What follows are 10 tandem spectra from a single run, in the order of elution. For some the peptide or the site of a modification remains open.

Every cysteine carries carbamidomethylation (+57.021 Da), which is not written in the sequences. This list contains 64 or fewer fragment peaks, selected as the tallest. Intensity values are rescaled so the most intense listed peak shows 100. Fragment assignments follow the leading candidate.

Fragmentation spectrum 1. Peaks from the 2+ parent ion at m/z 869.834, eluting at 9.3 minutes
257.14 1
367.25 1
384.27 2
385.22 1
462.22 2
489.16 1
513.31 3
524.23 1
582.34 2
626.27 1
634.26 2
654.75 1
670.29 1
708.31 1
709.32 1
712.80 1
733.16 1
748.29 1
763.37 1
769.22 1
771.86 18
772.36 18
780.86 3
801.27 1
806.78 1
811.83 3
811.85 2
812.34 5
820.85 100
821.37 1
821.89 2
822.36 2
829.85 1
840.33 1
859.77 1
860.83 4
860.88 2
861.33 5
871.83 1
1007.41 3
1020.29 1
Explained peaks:
801.27: y6
820.85: parent-H3PO4^2
860.83: parent-H2O^2
861.33: parent-NH3^2
Peptide: SMVTEEFNGS[+79.9663]DWEK
Confidence: tentative
Observed mass: 1737.653 Da

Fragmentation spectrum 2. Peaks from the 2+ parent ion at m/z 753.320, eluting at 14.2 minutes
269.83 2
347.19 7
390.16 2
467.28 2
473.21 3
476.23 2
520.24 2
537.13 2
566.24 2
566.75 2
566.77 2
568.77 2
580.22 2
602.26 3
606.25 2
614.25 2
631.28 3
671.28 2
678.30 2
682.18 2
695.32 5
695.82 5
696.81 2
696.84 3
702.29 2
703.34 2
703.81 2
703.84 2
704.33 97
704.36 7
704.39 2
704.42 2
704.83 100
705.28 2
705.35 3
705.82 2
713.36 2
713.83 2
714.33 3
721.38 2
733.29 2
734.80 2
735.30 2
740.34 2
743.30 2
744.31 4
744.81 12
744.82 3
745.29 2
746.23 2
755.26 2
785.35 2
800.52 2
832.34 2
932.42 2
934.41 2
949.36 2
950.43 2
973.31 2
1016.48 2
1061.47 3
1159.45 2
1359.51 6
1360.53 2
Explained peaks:
347.19: y3
476.23: y4
602.26: y9^2
1159.45: b9
580.22: b9^2
1359.51: b11
785.35: b7-H3PO4
932.42: b8-H3PO4
1061.47: b9-H3PO4
566.75: b10-H3PO4^2
631.28: b11-H3PO4^2
704.33: parent-H3PO4^2
744.31: parent-H2O^2
744.81: parent-NH3^2
Peptide: NTSRQES[+79.9663]FEAEK
Confidence: fair
Competing matches: NTS[+79.9663]RQESFEAEK (speculative); NT[+79.9663]SRQESFEAEK (speculative)
The fragments leave the site open.
Observed mass: 1504.625 Da

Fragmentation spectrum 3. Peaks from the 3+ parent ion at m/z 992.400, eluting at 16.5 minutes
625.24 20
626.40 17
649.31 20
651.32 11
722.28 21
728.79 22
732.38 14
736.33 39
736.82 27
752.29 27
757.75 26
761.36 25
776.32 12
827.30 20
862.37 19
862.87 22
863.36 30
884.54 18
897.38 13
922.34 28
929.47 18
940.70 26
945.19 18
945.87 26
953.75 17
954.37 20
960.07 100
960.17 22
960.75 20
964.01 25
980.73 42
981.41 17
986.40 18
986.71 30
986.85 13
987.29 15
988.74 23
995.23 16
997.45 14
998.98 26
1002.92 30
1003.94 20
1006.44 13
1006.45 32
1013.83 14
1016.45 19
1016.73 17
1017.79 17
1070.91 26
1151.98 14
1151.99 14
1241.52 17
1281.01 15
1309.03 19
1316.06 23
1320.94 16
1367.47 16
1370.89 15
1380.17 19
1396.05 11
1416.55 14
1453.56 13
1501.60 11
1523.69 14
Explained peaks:
649.31: y6
1006.45: y10
862.37: y17^2
945.87: y18^2
1316.06: y26^2
1396.05: y27^2
827.30: b16^2
1070.91: b21^2
776.32: y15-H2O^2
986.40: parent-H2O^3
986.71: parent-NH3^3
862.87: y17^2 iso1
863.36: y17^2 iso2
Peptide: SPCAGSTSLSHS[+79.9663]PGCSSTQGNGENSTEAK
Confidence: speculative
Competing matches: SPCAGSTSLSHSPGCSS[+79.9663]TQGNGENSTEAK (speculative); SPCAGSTSLSHSPGCS[+79.9663]STQGNGENSTEAK (speculative); SPCAGS[+79.9663]TSLSHSPGCSSTQGNGENSTEAK (speculative)
The fragments leave the site open.
Observed mass: 2974.178 Da

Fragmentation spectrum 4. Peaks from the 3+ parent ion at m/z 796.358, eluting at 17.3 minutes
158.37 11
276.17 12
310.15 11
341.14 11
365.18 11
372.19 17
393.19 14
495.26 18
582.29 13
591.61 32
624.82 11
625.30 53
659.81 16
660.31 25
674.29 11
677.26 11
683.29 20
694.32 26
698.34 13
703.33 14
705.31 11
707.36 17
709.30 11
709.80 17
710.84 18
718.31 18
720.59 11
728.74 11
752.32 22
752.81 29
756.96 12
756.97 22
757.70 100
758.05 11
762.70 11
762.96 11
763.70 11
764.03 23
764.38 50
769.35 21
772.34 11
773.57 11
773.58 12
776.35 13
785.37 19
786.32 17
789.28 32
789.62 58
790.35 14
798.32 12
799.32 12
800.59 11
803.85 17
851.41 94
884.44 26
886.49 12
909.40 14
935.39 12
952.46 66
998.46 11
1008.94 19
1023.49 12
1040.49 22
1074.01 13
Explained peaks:
707.36: y7
764.38: y8
851.41: y9
952.46: y10
1023.49: y11
625.30: y13^2
752.32: y15^2
909.40: y18^2
372.19: b3
698.34: b6
785.37: b7
393.19: b7^2
884.44: b8
718.31: b13^2
659.81: y14-H3PO4^2
703.33: y15-H3PO4^2
1040.49: b10-H3PO4
709.30: b13-H2O^2
709.80: b13-NH3^2
803.85: b15-NH3^2
763.70: parent-H3PO4^3
790.35: parent-H2O^3
660.31: y14-H3PO4^2 iso1
752.81: y15^2 iso1
764.03: parent-H3PO4^3 iso1
Peptide: NEKPTQSVSS[+79.9663]PEATSGSTGSVEK
Confidence: good
Competing matches: NEKPTQSVS[+79.9663]SPEATSGSTGSVEK (speculative)
The fragments leave the site open.
PTMs: phosphorylation on S10
Observed mass: 2386.052 Da

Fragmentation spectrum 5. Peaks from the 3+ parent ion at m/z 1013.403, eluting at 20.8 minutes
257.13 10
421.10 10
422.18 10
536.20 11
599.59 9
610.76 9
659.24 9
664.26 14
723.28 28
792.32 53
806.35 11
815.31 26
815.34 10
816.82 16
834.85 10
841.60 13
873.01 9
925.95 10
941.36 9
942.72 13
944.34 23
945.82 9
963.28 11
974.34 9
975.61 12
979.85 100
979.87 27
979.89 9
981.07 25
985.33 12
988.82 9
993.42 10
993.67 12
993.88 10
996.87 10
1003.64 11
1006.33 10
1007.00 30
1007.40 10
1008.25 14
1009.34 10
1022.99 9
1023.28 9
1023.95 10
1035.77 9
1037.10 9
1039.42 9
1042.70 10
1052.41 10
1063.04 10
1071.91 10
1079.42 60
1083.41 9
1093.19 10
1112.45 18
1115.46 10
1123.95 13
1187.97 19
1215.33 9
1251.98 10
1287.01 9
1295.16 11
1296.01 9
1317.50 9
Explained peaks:
815.31: y8
944.34: y9
1317.50: y12
659.24: y12^2
723.28: y13^2
993.88: y18^2
1123.95: y20^2
1187.97: y21^2
536.20: b5
664.26: b6
792.32: b7
1115.46: y20-NH3^2
1287.01: y23-NH3^2
1007.40: parent-H2O^3
Peptide: [-17.0265]-QSSYSQQPYNNQGQQQNMESSGS[+79.9663]QGGR
Confidence: speculative
Competing matches: [-17.0265]-QSSYSQQPYNNQGQQQNMESS[+79.9663]GSQGGR (speculative); [-17.0265]-QSSYSQQPYNNQGQQQNMES[+79.9663]SGSQGGR (speculative)
The fragments leave the site open.
Observed mass: 3037.187 Da

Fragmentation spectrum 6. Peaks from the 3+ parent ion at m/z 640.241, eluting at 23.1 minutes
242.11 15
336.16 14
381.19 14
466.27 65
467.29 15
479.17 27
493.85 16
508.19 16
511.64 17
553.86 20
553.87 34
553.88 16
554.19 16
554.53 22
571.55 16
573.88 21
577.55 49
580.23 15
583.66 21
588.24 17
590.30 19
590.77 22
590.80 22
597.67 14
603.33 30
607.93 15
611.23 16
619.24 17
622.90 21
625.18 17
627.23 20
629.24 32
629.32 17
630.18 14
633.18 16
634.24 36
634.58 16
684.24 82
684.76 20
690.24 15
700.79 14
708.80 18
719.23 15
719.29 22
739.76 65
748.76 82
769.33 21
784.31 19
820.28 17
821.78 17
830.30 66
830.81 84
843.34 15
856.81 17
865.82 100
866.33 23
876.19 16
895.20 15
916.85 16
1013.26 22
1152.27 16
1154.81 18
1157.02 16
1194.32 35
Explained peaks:
466.27: y4
603.33: y5
684.24: y9^2
748.76: y10^2
830.30: y11^2
553.87: y11^3
865.82: y12^2
577.55: y12^3
611.23: y13^3
739.76: y10-H2O^2
821.78: y11-NH3^2
856.81: y12-H2O^2
634.24: parent-H2O^3
479.17: internal-AYED
Peptide: STAYEDY[+79.9663]Y[+79.9663]YHPPPR
Confidence: tentative
Competing matches: STAYEDY[+79.9663]YY[+79.9663]HPPPR (speculative); STAYEDYY[+79.9663]Y[+79.9663]HPPPR (speculative)
The fragments leave the site open.
Observed mass: 1917.701 Da

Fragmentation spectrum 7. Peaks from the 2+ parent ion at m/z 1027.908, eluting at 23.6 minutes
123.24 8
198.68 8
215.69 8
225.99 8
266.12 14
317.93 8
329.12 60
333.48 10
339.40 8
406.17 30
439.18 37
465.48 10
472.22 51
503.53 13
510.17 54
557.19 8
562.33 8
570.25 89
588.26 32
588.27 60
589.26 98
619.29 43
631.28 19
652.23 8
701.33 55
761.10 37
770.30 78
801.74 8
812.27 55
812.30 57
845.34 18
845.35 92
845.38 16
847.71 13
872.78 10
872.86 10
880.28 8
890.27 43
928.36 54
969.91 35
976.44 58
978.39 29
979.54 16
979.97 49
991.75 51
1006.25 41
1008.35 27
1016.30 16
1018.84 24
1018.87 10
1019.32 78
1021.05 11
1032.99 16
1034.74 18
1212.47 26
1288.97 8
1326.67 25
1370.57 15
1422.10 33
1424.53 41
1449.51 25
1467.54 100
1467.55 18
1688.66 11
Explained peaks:
631.28: y5
812.27: y6
1467.54: y12
588.26: b7
845.35: b9
1424.53: b14
1008.35: y8-H2O
1449.51: y12-H2O
570.25: b7-H2O
Peptide: GGSSVEAPCPSDVT[+79.9663]PEDDR
Confidence: tentative
Observed mass: 2053.801 Da

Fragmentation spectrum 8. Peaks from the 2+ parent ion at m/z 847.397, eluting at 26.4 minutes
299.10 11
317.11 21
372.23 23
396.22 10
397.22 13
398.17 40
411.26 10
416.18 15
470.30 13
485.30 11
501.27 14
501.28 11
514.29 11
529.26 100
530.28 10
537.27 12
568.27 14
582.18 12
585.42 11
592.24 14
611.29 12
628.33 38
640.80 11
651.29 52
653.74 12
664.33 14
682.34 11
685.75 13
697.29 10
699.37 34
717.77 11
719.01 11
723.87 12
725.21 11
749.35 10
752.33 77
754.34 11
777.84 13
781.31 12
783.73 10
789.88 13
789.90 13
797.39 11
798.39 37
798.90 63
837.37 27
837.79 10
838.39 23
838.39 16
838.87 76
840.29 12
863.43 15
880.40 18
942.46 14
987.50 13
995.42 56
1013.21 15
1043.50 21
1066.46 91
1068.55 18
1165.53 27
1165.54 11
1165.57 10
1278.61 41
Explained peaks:
651.29: y5
752.33: y6
880.40: y7
995.42: y8
1066.46: y9
1165.53: y10
1278.61: y11
317.11: b3
416.18: b4
529.26: b5
628.33: b6
699.37: b7
942.46: b9
1043.50: b10
299.10: b3-H2O
398.17: b4-H2O
682.34: b7-NH3
501.27: a5
838.39: parent-H2O^2
838.87: parent-NH3^2
Peptide: NDSVIVADQTPT[+79.9663]PTR
Confidence: fair
Competing matches: NDSVIVADQTPTPT[+79.9663]R (speculative)
The fragments leave the site open.
Observed mass: 1692.779 Da

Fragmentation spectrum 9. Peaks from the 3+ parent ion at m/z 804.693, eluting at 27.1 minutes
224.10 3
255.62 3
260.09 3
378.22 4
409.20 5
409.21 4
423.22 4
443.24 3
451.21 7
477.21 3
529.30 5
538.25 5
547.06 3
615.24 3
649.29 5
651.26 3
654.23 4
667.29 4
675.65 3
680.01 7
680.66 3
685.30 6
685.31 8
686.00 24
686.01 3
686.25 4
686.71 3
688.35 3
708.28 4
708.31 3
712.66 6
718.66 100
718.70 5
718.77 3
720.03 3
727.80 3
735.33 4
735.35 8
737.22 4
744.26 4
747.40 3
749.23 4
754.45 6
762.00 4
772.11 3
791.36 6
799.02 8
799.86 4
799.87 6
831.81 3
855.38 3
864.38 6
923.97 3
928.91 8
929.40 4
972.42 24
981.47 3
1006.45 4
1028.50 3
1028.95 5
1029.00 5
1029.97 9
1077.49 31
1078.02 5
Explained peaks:
735.35: y13^2
799.86: y14^2
864.38: y15^2
928.91: y16^2
972.42: y17^2
1028.95: y18^2
1077.49: y19^2
718.66: y19^3
685.30: b6
754.45: y7-H3PO4
791.36: y14-NH3^2
855.38: y15-H2O^2
1028.50: y19-H3PO4^2
451.21: b4-H2O
538.25: b5-H2O
667.29: b6-H2O
799.02: parent-NH3^3
1029.00: y19-H3PO4^2 iso1
Peptide: EEPLSEEEPCTSTAIAS[+79.9663]PEKK
Confidence: good
PTMs: phosphorylation on S17
Observed mass: 2411.057 Da

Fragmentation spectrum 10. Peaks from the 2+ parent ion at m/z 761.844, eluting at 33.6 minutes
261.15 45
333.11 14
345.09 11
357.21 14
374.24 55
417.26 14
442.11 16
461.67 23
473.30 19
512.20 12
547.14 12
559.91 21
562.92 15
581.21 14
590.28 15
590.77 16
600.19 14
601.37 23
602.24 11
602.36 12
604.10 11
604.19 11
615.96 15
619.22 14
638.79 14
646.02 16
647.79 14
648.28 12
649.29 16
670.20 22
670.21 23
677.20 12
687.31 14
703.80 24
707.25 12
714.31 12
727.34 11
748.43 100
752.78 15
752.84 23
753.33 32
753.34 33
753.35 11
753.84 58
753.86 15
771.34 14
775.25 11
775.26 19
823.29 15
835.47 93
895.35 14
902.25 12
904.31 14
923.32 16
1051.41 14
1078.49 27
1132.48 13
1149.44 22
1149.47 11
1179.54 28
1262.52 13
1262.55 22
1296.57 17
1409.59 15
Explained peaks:
261.15: y2
374.24: y3
473.30: y4
601.37: y5
748.43: y6
835.47: y7
1078.49: y8
1179.54: y9
590.28: y9^2
647.79: y10^2
1409.59: y11
775.26: b6
1149.44: b9
1262.52: b10
357.21: y3-NH3
638.79: y10-H2O^2
670.21: b5-H2O
904.31: b7-H2O
752.84: parent-H2O^2
753.33: parent-NH3^2
345.09: internal-TY[+79.9663]
547.14: internal-DTY[+79.9663]S
753.34: parent-H2O^2 iso1
753.84: parent-H2O^2 iso2
Peptide: LDDTY[+79.9663]SFQVINK
Confidence: firm
PTMs: phosphorylation on Y5
Observed mass: 1521.673 Da

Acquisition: Sample source (organism): Homo sapiens. Sample conditions: strain: HEK293T; material: cell lysate; extract: TiO2 phosphopeptide enrichment. The digesting enzyme was trypsin.